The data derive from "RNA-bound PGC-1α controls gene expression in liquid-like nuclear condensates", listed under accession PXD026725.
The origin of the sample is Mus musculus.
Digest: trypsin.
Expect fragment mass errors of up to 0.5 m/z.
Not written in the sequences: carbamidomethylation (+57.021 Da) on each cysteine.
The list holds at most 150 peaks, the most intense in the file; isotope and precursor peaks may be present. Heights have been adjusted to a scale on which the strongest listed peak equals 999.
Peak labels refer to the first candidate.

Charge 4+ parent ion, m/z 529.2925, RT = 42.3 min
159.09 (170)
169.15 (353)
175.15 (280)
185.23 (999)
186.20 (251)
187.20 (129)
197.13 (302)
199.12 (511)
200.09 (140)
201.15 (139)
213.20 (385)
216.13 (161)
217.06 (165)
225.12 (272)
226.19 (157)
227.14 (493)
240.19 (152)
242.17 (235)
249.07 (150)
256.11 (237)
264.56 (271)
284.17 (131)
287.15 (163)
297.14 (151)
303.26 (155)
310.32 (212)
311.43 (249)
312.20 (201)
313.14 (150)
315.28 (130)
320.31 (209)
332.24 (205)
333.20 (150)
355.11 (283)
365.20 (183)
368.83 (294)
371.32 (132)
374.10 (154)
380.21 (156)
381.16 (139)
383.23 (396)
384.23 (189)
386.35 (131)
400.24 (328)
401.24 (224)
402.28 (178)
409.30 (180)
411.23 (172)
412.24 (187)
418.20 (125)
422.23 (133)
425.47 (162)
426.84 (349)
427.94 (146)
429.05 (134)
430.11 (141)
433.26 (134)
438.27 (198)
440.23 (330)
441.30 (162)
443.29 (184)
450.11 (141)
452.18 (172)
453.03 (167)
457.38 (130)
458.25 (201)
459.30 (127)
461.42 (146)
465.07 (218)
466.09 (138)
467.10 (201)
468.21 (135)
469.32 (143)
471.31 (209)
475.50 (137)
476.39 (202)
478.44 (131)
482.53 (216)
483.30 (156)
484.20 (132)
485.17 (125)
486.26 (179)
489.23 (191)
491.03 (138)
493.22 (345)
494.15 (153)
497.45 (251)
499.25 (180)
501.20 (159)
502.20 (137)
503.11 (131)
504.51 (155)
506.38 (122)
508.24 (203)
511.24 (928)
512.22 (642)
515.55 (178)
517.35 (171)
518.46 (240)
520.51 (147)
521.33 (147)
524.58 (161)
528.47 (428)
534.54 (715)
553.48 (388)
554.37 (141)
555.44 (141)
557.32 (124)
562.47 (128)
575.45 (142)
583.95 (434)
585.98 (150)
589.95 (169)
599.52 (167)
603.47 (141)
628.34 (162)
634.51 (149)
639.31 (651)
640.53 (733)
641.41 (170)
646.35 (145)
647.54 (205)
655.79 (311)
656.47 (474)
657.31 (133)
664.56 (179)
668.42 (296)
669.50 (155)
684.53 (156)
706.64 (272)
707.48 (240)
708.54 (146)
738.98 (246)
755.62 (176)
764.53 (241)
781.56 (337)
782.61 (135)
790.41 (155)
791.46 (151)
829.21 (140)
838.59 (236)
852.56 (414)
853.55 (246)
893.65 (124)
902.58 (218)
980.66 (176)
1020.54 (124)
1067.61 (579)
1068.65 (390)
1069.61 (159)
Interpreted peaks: 175.15: y1+ +R, 303.26: y2+ +K, 440.23: y3+ +H, 553.48: y4+ +I, 668.42: y5+ +D, 852.56: y7+ +AL, 426.84: y7++, 980.66: y8+ +Q, 1067.61: y9+ +S, 534.54: y9++, 583.95: y10++ +V, 640.53: y11++ +L, 225.12: b2+ +SH, 383.23: b4+ +SA, 511.24: b5+ +Q, 639.31: b6+ +Q, 365.20: b4-H2O+, 493.22: b5-H2O+, 197.13: a2+, 284.17: a3+, 781.56: y6+ or b15++, 494.15: b5-H2O+ iso1, 554.37: y4+ iso1, 669.50: y5+ iso1, 853.55: y7+ iso1, 1068.65: y9+ iso1
Top candidate: SHSAQQPVLVSQALDIHKR (confidence 0.99)
Monoisotopic mass: 2113.1392 Da
Mass error: +0.8 ppm
Backbone bonds with an ion: 14 of 18
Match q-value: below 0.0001
Protein: Zinc finger transcription factor Trps1 (Trps1, Q925H1)
Residues: 1013-1031
Organism: Mus musculus
Precursor neutral mass: 2113.141 Da
Residues the ladder does not order: S1-H2, S3-A4, P7-V8, A13-L14